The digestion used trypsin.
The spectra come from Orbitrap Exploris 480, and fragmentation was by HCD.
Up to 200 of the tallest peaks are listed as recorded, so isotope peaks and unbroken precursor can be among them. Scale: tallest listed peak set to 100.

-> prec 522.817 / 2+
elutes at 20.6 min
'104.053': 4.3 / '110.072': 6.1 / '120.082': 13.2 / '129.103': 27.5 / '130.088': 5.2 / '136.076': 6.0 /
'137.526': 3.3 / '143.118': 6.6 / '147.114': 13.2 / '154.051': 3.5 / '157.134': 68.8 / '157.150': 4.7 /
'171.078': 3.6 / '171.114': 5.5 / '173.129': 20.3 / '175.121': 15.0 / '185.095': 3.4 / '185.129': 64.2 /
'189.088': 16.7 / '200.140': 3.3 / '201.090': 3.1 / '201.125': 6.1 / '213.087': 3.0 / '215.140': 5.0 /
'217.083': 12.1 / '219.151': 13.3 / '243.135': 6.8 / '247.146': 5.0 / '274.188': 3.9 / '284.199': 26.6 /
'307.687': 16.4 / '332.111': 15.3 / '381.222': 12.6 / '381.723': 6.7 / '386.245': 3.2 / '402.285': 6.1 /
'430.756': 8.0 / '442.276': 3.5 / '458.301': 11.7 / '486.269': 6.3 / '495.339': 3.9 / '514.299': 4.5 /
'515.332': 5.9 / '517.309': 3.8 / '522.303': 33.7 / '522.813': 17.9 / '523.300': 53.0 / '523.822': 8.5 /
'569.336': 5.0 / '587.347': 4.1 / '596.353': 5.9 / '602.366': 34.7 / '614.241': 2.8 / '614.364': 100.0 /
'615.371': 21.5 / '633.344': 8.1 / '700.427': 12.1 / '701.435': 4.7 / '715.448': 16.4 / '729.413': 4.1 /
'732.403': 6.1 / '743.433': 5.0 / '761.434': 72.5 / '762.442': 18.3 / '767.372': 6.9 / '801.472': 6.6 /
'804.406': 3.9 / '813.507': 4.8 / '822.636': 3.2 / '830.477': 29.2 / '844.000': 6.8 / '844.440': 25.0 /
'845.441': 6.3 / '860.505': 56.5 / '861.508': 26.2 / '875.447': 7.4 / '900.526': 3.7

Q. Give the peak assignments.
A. 147.114 -> y1 +K, 402.285 -> y3 +RV, 517.309 -> y4 +D, 614.364 -> y5 +P, 307.687 -> y5(2+), 761.434 -> y6 +F, 381.222 -> y6(2+), 860.505 -> y7 +V, 430.756 -> y7(2+), 185.129 -> b2 +AI, 284.199 -> b3 +V, 129.103 -> y1-H2O, 130.088 -> y1-NH3, 596.353 -> y5-H2O, 157.134 -> a2, 514.299 -> p-NH3(2+), 522.813 -> p(2+), 185.095 -> int(PD-CO), 213.087 -> int(PD), 219.151 -> int(VF-CO), 247.146 -> int(VF), 120.082 -> immonium F, 381.723 -> y6(2+) 13C, 615.371 -> y5 13C, 762.442 -> y6 13C, 861.508 -> y7 13C

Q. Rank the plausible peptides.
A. AIVFPDRVK
Certainty: 99%

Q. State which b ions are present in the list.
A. b2 and b3.

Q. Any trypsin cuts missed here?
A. 1 left uncut: after R7.